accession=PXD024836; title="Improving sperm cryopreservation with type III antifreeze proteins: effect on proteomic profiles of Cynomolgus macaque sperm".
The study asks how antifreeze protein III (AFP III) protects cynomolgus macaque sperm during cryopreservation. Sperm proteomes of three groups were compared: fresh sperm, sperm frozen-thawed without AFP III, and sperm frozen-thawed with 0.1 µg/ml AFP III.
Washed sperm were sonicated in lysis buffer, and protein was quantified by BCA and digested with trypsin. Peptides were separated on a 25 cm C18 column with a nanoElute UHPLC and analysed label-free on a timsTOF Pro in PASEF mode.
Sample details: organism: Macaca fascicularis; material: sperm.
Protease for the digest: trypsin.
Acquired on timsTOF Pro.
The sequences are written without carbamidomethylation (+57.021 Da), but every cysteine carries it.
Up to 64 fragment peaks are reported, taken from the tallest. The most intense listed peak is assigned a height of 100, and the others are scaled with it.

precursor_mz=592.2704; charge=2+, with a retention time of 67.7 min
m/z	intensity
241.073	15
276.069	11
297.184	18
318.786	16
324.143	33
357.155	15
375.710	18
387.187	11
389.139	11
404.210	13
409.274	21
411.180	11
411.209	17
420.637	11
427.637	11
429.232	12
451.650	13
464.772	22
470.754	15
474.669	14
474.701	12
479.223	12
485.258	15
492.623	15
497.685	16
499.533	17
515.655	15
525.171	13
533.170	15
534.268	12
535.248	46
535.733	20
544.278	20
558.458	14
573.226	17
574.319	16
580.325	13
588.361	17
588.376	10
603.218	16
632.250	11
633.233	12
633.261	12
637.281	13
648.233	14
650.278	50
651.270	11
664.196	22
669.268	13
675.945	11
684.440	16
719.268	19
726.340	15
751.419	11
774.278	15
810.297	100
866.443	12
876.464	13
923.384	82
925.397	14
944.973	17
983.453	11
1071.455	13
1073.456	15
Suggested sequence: LFLCDMQEK
ID confidence: near certain
Monoisotopic mass: 1182.5413 Da
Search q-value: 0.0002
Cleavage: one end was not made by the enzyme
Residues whose order the peaks leave open: Q7-K9
Ion assignments:
y3 +QEK 404.210
y4 +M 535.248
y5 +D 650.278
y6 +C 810.297
y7 +L 923.384
y8 2+ +F 535.733
b4 534.268
y3-NH3 387.187